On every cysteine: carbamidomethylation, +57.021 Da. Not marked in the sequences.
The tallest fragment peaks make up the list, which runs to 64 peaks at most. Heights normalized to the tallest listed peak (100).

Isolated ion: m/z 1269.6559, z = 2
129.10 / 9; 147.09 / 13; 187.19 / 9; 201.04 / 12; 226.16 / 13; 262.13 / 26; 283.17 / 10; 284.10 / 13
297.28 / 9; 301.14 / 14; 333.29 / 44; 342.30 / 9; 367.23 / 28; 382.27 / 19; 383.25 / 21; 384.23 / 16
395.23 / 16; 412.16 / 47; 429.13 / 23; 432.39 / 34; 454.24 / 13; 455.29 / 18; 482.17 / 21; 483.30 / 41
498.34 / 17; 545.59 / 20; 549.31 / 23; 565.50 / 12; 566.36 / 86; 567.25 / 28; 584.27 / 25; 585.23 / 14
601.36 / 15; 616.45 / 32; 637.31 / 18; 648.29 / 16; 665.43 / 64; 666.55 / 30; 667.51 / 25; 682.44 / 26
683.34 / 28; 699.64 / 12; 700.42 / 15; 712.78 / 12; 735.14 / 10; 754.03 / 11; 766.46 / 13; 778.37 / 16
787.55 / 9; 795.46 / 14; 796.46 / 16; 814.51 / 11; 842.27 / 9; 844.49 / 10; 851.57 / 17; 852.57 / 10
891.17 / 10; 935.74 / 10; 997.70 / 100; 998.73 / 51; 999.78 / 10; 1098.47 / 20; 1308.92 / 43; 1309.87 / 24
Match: QNGEATVISDGGTPLTPNGIALVADK
How sure: fairly confident
PTMs: none; Molecular formula: C108H180N30O40; Theoretical neutral mass: 2537.2973 Da; Matched intensity: 50%; Bond coverage: 12 of 25; Neutral mass: 2537.297 Da
Annotation:
y1+: 147.09
b2-NH3+: 226.16
y2+: 262.13
b3-NH3+: 283.17
y3+: 333.29
b4-NH3+: 412.16
b4+: 429.13
y4+: 432.39
b5-H2O+: 482.17
b5-NH3+: 483.30
y5+: 545.59
b6-NH3+: 584.27
b6+: 601.36
y6+: 616.45
b7-H2O+: 682.44
b7-NH3+: 683.34
b7+: 700.42
b8-H2O+: 795.46
b8-NH3+: 796.46
y10+: 997.70
y10+ iso1: 998.73
y11+: 1098.47
y13+: 1308.92
y13+ iso1: 1309.87

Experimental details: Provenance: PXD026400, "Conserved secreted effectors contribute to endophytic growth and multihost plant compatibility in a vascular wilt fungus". The analysed material came from Fusarium oxysporum f. sp. lycopersici 4287. The study looks for fungal effectors (Early Root Compatibility effectors) that Fusarium oxysporum secretes during early growth on host and non-host plant roots. Secreted proteins were profiled by LC-MS/MS from apoplastic fluid of infected tomato roots or from fungal culture filtrate. Only one run, likely a culture filtrate sample, is included here. Recorded for this sample: strain: 4287; extract: secreted proteins, 3 kDa cutoff concentrate, in-gel trypsin digest. The digestion used trypsin. The measurements were made on LTQ Orbitrap Elite. MS2 resolution: low (0.5 m/z tolerance).